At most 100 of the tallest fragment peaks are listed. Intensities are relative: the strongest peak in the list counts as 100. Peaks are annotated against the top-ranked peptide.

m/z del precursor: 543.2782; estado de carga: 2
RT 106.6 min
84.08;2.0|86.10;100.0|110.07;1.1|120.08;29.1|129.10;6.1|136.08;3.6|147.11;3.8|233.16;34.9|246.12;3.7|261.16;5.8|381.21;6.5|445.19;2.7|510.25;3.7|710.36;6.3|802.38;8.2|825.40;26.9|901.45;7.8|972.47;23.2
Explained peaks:
L/I immonium 86.10
a2 233.16
F immonium 120.08
y7 825.40
y8 972.47
y3 381.21
y6 710.36
y1-18 129.10
b2 261.16
y1 147.11
y4 510.25
Y immonium 136.08
internal DTVE 445.19
K-17 immonium 84.08
Top candidate: IFDTVEYAK
Estimated probability: 0.50
Other possibilities: LFDTVEYAK (0.50)
Mass alone cannot separate the I and L versions.
Neutral mass: 1084.542 Da

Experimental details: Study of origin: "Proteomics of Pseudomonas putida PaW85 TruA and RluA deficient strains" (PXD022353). The sample was obtained from Pseudomonas putida KT2440. Protein digestion was performed with trypsin. The measurements were made on LTQ Orbitrap XL.